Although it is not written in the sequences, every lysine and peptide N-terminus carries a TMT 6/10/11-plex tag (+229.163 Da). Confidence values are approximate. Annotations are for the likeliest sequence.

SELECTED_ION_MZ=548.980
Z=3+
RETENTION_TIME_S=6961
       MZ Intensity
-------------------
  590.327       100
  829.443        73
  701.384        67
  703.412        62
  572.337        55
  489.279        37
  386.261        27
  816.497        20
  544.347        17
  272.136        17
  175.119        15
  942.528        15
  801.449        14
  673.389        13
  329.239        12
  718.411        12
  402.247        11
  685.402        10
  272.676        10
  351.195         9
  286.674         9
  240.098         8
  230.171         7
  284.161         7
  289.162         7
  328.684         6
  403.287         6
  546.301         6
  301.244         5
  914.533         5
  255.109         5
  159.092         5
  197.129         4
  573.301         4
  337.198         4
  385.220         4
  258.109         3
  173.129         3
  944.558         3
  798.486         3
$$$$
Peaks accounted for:
y1+	175.119
y2+	289.162
y3+	402.247
y4+	489.279
y5+	590.327
y6+	703.412
y7+	816.497
y8+	944.558
b1+	329.239
b2+	386.261
b3+	572.337
b4+	701.384
b5+	829.443
b6+	942.528
y2-NH3+	272.136
y3-NH3+	385.220
y5-NH3+	573.301
y6-H2O+	685.402
y7-H2O+	798.486
a1+	301.244
a3+	544.347
a4+	673.389
a5+	801.449
a6+	914.533
internal EQ-H2O	240.098
internal EQ	258.109
W immonium	159.092
intact tag	230.171
Possible sequences:
1. VGWEQLLTSINR [very high]
Modifications: only the fixed ones
Chemical formula: C71[13C]4H122N19[15N]O21
Cleavages seen: 11 of 11
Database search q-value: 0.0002
Protein: Alpha-actinin, sarcomeric (Actn, P18091)
Protein positions: 747-758

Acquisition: Organism: Drosophila melanogaster. The peptides result from digestion with trypsin. The mass spectrometer used was Orbitrap Fusion, with HCD as the fragmentation method.